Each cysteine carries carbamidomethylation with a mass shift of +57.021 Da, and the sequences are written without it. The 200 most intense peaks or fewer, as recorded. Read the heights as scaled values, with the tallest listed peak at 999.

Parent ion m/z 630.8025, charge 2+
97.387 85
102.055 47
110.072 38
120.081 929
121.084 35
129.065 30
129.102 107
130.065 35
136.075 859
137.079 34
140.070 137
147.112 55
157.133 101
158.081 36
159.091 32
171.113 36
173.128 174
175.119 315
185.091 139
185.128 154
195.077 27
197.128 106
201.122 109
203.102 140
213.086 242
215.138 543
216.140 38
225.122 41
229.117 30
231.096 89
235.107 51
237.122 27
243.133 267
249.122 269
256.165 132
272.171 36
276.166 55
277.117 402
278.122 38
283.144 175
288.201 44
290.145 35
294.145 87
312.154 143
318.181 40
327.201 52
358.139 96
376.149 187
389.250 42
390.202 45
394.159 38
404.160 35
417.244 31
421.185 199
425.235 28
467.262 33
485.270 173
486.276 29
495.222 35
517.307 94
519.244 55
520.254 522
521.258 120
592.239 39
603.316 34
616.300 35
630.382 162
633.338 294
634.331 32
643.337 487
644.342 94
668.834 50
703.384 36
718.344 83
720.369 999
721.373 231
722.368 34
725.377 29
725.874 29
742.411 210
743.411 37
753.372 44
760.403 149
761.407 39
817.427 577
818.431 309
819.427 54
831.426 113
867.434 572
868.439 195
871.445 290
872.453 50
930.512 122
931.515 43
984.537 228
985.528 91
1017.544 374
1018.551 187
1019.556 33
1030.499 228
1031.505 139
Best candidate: ETYFSIVMDR
Confidence in the match: 99%
Modifications: none
Error: +3.8 ppm
Bond coverage: 8 of 9
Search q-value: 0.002
Fragment ions:
720.369 → y6
120.081 → immonium F
136.075 → immonium Y
867.434 → y7
520.254 → y4
175.119 → y1
633.338 → y5
213.086 → b2-H2O
721.373 → y6 13C
1030.499 → y8
421.185 → y3
868.439 → y7 13C
376.149 → b3-H2O
173.128 → int. SI-CO
203.102 → a2
1031.505 → y8 13C
521.258 → y4 13C
201.122 → int. SI
231.096 → b2
235.107 → int. FS
102.055 → a1
394.159 → b3
404.160 → y3-NH3
121.084 → immonium F 13C
290.145 → y2
137.079 → immonium Y 13C

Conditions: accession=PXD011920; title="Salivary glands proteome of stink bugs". The sample: material: salivary glands (mature females); extract: soluble protein, trypsin digest. Cleavage enzyme: trypsin. The measurements were made on Q Exactive Plus.